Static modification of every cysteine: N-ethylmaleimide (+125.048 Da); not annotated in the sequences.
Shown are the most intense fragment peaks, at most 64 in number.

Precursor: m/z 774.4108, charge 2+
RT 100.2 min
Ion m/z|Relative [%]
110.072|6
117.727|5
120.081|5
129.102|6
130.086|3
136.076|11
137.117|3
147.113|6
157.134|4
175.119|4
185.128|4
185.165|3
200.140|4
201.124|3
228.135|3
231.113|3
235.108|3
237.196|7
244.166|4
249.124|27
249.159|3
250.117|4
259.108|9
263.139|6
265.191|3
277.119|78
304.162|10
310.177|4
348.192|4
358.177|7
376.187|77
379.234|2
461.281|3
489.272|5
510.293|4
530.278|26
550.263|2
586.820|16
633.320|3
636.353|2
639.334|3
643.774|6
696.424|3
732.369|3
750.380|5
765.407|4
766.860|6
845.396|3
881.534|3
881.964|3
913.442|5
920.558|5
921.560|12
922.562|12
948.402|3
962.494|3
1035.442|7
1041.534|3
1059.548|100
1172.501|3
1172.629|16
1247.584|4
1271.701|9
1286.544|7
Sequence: (ac)-AYVIPSHVESLYK
Est. probability: 0.75
Observed mass: 1546.807 Da
Peak annotations: 147.113 -> y1, 310.177 -> y2, 510.293 -> y4, 639.334 -> y5, 962.494 -> y8, 1059.548 -> y9, 530.278 -> y9^2+, 1172.629 -> y10, 586.820 -> y10^2+, 1271.701 -> y11, 636.353 -> y11^2+, 277.119 -> b2, 376.187 -> b3, 489.272 -> b4, 129.102 -> y1-H2O, 130.086 -> y1-NH3, 1041.534 -> y9-H2O, 259.108 -> b2-H2O, 358.177 -> b3-H2O, 249.124 -> a2, 348.192 -> a3, 765.407 -> precursor-H2O^2+, 201.124 -> internal SL, 263.139 -> internal YV, 550.263 -> internal PSHVE, 110.072 -> imm. H, 136.076 -> imm. Y

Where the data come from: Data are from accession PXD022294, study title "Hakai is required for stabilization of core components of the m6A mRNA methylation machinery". Sample: Drosophila melanogaster. Sample conditions: strain: S2R+; material: cells; silac mix: Hakai knockdown (heavy) vs lacZ control knockdown (light), forward. Cleaved with trypsin. Fragment spectra were generated by HCD and measured on Q Exactive Plus.